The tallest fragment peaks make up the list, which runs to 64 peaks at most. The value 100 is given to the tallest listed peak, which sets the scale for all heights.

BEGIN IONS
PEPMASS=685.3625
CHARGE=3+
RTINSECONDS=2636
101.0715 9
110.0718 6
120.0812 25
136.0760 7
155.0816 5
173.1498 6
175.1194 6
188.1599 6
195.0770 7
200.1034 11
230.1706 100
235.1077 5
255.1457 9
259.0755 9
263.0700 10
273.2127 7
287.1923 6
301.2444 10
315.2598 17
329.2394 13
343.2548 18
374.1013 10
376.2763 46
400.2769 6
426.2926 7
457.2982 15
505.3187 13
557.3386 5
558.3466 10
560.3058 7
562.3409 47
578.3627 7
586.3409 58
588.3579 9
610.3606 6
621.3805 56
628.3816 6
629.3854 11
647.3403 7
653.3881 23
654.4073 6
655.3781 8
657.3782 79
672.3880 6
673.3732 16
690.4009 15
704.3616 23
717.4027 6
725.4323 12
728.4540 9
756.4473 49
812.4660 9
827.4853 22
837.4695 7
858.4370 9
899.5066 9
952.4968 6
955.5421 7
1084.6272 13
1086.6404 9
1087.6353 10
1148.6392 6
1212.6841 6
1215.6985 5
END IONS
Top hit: [TMT6plex]-VQEAVAQM[Oxidation]DFQGEK[TMT6plex]
Reliability: 99%
Modifications: a TMT 6/10/11-plex tag on the N-terminus, oxidation on M8 and a TMT 6/10/11-plex tag on K14; Chemical formula: C83[13C]8H146N20[15N]2O29S; Backbone bonds with an ion: 13 of 13; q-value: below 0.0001; Species: Mus musculus; Observed mass: 2053.066 Da
Peak assignments: immonium Q = 101.07, immonium F = 120.08, internal AQ = 200.10, cleaved tag = 230.17, internal M[Oxidation]D = 263.07, a1 = 301.24, b1 = 329.24, y1 = 376.28, b2 = 457.30, y2 = 505.32, a3 = 558.35, y3 = 562.34, b3 = 586.34, a4 = 629.39, b4 = 657.38, y4-18 = 672.39, y4-17 = 673.37, y4 = 690.40, a5 = 728.45, b5 = 756.45, b6 = 827.49, y5 = 837.47, y6 = 952.50, b7 = 955.54

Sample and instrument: organism=Mus musculus. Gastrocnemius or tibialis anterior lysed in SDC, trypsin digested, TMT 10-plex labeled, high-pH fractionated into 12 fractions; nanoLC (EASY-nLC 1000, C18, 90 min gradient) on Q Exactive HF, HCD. Sample conditions: material: skeletal muscle. The enzyme used for digestion was trypsin. The instrument used was Q Exactive HF.